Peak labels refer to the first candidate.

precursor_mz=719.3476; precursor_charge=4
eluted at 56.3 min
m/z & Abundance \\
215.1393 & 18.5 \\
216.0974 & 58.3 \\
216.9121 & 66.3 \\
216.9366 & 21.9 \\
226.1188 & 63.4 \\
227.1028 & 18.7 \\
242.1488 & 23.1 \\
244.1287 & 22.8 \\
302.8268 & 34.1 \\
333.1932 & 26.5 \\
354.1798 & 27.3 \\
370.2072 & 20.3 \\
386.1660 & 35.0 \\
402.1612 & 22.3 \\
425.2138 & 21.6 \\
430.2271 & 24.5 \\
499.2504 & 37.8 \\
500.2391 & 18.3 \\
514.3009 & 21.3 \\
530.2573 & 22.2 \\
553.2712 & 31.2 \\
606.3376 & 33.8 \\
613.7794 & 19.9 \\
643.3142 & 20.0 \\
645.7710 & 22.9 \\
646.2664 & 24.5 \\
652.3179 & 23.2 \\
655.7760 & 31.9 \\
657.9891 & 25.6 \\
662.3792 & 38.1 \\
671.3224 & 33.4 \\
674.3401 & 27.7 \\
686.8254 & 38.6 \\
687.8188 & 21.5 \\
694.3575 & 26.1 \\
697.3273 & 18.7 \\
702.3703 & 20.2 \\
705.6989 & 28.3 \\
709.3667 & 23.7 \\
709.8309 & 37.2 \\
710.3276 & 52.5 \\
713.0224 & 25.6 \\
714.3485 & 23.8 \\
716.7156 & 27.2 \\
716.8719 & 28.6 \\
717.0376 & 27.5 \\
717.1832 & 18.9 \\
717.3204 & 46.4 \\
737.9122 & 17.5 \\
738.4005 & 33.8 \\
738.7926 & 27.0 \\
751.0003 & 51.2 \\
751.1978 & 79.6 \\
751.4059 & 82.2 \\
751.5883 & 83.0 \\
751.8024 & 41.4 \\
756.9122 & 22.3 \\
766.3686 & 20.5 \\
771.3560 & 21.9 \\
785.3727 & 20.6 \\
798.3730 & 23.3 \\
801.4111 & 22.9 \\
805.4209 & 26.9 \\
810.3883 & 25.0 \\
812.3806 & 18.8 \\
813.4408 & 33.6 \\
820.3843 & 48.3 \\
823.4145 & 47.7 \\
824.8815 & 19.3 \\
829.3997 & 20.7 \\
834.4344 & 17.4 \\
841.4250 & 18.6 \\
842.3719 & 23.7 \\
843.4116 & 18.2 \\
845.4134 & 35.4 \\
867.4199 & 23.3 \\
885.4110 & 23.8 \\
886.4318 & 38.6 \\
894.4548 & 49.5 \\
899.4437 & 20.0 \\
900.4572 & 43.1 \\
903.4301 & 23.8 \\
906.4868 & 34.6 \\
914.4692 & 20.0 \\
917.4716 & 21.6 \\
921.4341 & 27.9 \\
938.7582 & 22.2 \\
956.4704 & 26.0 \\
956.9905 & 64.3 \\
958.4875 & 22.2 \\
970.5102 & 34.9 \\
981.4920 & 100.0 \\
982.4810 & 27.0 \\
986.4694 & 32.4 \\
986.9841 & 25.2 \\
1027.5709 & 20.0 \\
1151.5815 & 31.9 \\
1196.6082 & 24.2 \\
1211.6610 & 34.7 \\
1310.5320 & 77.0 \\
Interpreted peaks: 333.1932 (y2), 717.3204 (y6), 845.4134 (y7), 958.4875 (y8), 986.4694 (y18++), 657.9891 (y18+++), 216.0974 (b2), 903.4301 (b9), 386.1660 (b4-H2O), 499.2504 (b5-H2O), 500.2391 (b5-NH3), 885.4110 (b9-H2O)
Potential peptides:
  NTSTINNGTPQQAQSMAATIKPGDDWK (toss-up, 60%)
  none of these (toss-up, 40%)

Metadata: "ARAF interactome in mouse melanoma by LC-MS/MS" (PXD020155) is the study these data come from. Organism of origin: Mus musculus. Sample details: strain: NRAS-mutated mouse melanoma cells; material: cultured melanoma cells; medium: HAM F-12 with 10% fetal bovine serum; extract: anti-ARAF immunoprecipitation, on-bead tryptic digest. The digestion used trypsin. Fragmentation: HCD; instrument: Q Exactive HF-X.